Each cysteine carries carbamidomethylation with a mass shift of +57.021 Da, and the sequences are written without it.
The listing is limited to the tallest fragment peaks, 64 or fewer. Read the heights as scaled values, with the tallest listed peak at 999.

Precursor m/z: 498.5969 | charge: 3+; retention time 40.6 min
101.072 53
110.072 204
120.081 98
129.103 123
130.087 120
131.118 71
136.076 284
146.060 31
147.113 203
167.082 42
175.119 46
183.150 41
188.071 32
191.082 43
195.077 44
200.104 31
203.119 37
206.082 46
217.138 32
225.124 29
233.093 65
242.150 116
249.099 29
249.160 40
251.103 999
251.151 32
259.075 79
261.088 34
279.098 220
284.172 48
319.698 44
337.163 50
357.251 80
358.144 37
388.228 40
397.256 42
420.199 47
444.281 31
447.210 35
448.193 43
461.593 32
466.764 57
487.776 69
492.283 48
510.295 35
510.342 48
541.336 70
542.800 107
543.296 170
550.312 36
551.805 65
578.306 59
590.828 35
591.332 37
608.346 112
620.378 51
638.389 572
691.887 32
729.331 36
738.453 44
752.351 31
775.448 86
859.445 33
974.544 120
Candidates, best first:
1. DYLQAQHPPSPIK, near certain
Chemical formula: C68H104N18O20
Calculated mass: 1492.7674 Da
Precursor error: +1.0 ppm
Protein's organism: Homo sapiens
Peak annotations:
- 147.113: y1
- 357.251: y3
- 444.281: y4
- 541.336: y5
- 638.389: y6
- 319.698: y6 2+
- 775.448: y7
- 388.228: y7 2+
- 974.544: y9
- 487.776: y9 2+
- 551.805: y10 2+
- 608.346: y11 2+
- 279.098: b2
- 129.103: y1-H2O
- 130.087: y1-NH3
- 620.378: y6-H2O
- 542.800: y10-H2O 2+
- 543.296: y10-NH3 2+
- 261.088: b2-H2O
- 251.103: a2
- 200.104: int. QA
- 242.150: int. LQ
- 337.163: int. AQH
- 492.283: int. PPSPI
- 101.072: immonium Q
- 110.072: immonium H
- 136.076: immonium Y

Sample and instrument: The sample under study is from Homo sapiens. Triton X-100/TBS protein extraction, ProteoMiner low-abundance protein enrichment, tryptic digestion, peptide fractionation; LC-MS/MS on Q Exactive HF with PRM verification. Recorded for this sample: material: bladder tissue; method: LC-MS/MS, Q Exactive HF. The proteins had been digested by trypsin. Precursor fragmentation: HCD.